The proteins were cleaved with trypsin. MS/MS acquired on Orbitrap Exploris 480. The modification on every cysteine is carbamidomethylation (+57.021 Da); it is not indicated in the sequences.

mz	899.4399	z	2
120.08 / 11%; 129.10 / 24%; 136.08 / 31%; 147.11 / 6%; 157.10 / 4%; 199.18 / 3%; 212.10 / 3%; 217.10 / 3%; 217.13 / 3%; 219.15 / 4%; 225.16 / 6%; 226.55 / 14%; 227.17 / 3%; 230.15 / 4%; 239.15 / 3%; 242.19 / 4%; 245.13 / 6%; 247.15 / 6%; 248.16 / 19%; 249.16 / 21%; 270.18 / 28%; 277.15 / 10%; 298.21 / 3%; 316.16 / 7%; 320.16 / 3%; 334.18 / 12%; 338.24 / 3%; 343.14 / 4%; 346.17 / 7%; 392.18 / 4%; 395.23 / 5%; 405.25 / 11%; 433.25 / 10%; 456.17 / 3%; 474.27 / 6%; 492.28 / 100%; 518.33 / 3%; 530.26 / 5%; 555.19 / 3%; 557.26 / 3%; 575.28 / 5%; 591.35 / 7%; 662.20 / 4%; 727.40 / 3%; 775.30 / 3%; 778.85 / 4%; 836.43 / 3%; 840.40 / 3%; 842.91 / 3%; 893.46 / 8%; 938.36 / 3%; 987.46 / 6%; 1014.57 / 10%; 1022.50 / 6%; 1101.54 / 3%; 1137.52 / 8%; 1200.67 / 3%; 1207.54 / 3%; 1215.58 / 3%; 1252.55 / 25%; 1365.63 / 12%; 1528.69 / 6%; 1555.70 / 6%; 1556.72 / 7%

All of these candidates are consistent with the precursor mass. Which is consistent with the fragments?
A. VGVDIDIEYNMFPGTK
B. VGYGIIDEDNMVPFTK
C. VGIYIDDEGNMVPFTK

Option C, VGIYIDDEGNMVPFTK. b and y ions that find a matching peak: 3 for A, 9 for B and 16 for C.

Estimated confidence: very high
Identified fragments: 120.08 is imm. F | 129.10 is a2 | 136.08 is imm. Y | 147.11 is y1 | 157.10 is b2 | 217.13 is int. PF-CO | 230.15 is y2-H2O | 242.19 is a3 | 245.13 is int. PF | 248.16 is y2 | 249.16 is int. IY-CO | 270.18 is b3 | 277.15 is int. IY | 334.18 is int. GIY | 346.17 is int. PFT | 392.18 is int. YID | 395.23 is y3 | 405.25 is a4 | 433.25 is b4 | 474.27 is y4-H2O | 492.28 is y4 | 591.35 is y5 | 836.43 is y7 | 893.46 is y8 | 1022.50 is y9 | 1137.52 is y10 | 1207.54 is b11 | 1252.55 is y11 | 1365.63 is y12 | 1528.69 is y13